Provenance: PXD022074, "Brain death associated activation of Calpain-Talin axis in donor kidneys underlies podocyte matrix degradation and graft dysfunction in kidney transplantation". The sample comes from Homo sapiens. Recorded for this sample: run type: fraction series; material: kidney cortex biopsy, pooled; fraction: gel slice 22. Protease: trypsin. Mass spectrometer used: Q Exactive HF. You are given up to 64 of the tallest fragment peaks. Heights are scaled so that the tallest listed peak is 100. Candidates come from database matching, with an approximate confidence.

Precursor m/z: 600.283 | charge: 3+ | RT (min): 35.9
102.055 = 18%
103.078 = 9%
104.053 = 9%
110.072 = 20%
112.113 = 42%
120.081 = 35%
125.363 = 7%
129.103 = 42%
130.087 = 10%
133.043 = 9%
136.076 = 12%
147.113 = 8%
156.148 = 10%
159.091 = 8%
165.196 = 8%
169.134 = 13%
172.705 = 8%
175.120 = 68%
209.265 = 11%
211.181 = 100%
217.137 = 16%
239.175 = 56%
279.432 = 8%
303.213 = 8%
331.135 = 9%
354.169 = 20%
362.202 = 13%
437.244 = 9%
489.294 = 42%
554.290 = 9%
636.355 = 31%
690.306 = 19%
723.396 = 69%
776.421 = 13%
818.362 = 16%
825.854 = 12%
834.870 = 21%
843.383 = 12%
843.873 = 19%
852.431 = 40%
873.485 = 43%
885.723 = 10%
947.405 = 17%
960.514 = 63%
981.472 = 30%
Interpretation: IMREC[+57.0215]QEESFWKR (prob. 99%)
Mods: carbamidomethylation on C5 | Molecular formula: C77H119N23O23S2 | Calculated monoisotopic mass: 1797.8291 Da | Matched intensity: 46% | Backbone bonds with an ion: 9 of 12 | From protein: OCIA domain-containing protein 2 (OCIAD2, Q56VL3) | Location: 42-54 | Stretches of unproven order: M2-C5
Identified fragments: y5 723.40 | y1 175.12 | y3 489.29 | y6 852.43 | imm(F) 120.08 | y4 636.36 | y7 981.47 | y12-NH3++ 834.87 | b5 690.31 | imm(E) 102.06 | b7 947.41 | b6 818.36 | a2 217.14 | y5++ 362.20 | y12++ 843.38 | imm(C(cam)) 133.04 | imm(M) 104.05 | imm(W) 159.09 | y2 303.21